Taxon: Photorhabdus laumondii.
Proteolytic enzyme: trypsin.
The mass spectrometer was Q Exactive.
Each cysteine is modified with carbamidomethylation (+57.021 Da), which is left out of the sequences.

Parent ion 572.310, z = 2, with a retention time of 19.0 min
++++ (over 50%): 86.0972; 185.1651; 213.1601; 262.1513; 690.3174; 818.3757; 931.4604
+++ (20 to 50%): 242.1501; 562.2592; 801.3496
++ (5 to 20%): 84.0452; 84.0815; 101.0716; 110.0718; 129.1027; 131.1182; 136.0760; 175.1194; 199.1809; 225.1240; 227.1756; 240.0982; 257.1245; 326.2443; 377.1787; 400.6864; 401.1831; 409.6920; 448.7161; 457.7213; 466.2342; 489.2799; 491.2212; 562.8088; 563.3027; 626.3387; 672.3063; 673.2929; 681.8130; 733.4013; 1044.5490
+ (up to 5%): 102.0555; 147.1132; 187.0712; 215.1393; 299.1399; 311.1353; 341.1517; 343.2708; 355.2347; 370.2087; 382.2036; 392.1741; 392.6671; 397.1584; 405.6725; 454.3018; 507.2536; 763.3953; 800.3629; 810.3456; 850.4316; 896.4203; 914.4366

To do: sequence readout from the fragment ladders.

Precursor m/z 572.310 at 2+ works out to 1142.605 Da neutral mass.

Start at 19.018 (water plus a proton) and follow the y series from the C-terminus:
y1 175.1194: +156.1016 = R
y2 262.1513: +87.0319 = S
y3 377.1787: +115.0274 = D
y4 491.2212: +114.0425 = N
y5 562.2592: +71.0380 = A
y6 690.3174: +128.0582 = Q
y7 818.3757: +128.0583 = Q
y8 931.4604: +113.0847 = L/I
y9 1044.5490: +113.0886 = L/I
Intact peptide (MH+) less the final y ion: 99.06 = V

b series read N-terminus first; origin at a proton (1.007):
b2 213.1601: +212.1528 = a gap, perhaps L/I + V
b3 326.2443: +113.0842 = L/I
b4 454.3018: +128.0575 = Q

matched_peptide = VLLQQANDSR; calculated_mass = 1142.604 Da. These steps cannot tell L from I.

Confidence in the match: near certain
Ions assigned: 84.05 [imm(Q-17)], 86.10 [imm(L/I)], 101.07 [imm(Q)], 175.12 [y1], 185.17 [a2], 199.18 [int(LL-28)], 213.16 [b2], 227.18 [int(LL)], 242.15 [int(LQ)], 257.12 [int(QQ)], 262.15 [y2], 326.24 [b3], 355.23 [int(LLQ)], 370.21 [int(LQQ)], 377.18 [y3], 400.69 [y7-18(2+)], 401.18 [y7-17(2+)], 409.69 [y7(2+)], 454.30 [b4], 457.72 [y8-17(2+)], 466.23 [y8(2+)], 491.22 [y4], 562.26 [y5], 563.30 [precursor-18(2+)], 672.31 [y6-18], 673.29 [y6-17], 690.32 [y6], 800.36 [y7-18], 801.35 [y7-17], 818.38 [y7], 914.44 [y8-17], 931.46 [y8], 1044.55 [y9]